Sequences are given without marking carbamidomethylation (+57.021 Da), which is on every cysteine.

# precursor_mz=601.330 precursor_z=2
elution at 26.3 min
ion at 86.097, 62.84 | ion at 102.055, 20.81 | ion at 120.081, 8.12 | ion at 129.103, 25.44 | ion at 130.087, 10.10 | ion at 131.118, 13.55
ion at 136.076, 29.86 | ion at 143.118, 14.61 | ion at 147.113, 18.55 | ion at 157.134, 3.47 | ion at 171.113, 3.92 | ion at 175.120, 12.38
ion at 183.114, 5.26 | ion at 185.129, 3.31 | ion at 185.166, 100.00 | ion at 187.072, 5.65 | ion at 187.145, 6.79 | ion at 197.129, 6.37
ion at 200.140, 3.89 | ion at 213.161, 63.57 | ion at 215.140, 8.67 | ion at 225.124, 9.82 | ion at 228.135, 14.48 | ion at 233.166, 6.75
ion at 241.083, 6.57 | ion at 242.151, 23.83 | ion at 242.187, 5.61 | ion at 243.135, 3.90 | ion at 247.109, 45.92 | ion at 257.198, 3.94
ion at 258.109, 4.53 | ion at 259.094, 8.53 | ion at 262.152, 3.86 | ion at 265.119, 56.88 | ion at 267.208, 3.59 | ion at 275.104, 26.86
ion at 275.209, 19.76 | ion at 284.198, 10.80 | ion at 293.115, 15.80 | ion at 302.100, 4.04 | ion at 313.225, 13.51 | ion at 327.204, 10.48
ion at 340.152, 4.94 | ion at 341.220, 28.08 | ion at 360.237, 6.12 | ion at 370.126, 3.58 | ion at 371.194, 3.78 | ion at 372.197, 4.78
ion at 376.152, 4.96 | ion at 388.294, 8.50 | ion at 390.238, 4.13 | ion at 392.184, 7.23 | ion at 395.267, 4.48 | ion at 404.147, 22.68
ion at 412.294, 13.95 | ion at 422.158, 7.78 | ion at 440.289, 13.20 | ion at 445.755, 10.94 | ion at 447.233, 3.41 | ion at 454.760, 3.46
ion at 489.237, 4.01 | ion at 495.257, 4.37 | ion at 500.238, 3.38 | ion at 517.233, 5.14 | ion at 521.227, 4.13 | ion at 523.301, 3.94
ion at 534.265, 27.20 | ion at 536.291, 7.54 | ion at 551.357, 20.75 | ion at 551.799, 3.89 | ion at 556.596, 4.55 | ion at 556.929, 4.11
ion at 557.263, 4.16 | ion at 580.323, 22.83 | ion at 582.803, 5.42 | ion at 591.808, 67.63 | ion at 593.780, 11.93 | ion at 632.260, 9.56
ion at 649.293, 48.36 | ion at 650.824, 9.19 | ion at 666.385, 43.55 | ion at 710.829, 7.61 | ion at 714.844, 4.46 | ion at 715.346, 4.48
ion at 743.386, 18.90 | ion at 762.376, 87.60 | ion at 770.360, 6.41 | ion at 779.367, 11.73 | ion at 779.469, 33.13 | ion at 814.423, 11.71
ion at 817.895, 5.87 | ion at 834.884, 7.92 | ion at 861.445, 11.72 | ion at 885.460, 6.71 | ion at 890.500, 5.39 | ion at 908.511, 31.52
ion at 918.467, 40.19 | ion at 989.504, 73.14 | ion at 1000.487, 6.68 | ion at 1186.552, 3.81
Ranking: {"VLAGVLDSNASR": "high, 99%"}
PTMs: none
Molecular formula: C50H88N16O18
Calculated monoisotopic mass: 1200.6463 Da
Measured neutral mass: 1200.645 Da
Annotation: a2 at 185.166; y7 at 762.376; y10 at 989.504; b2 at 213.161; L/I immonium at 86.097; y6 at 649.293; y9 at 918.467; b4 at 341.220; y5 at 534.265; internal-LAG at 242.151; internal-AGV at 228.135; a5 at 412.294; a4 at 313.225; b5 at 440.289; y1 at 175.120; y8 at 861.445; b3 at 284.198; y6-17 at 632.260; y10^2 at 495.257; y11^2 at 551.799; y2 at 262.152; y4 at 447.233

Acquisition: Conditions of this sample: organism: mouse cecal microbiota; treatment: 100% U-13C glucose labelling; medium: deoxygenated M9 medium with 0.3 g/L sodium thioglycolate; setting: anaerobic incubation. Enzyme: trypsin. The instrument in this experiment was Orbitrap Fusion Lumos; ions were fragmented by HCD.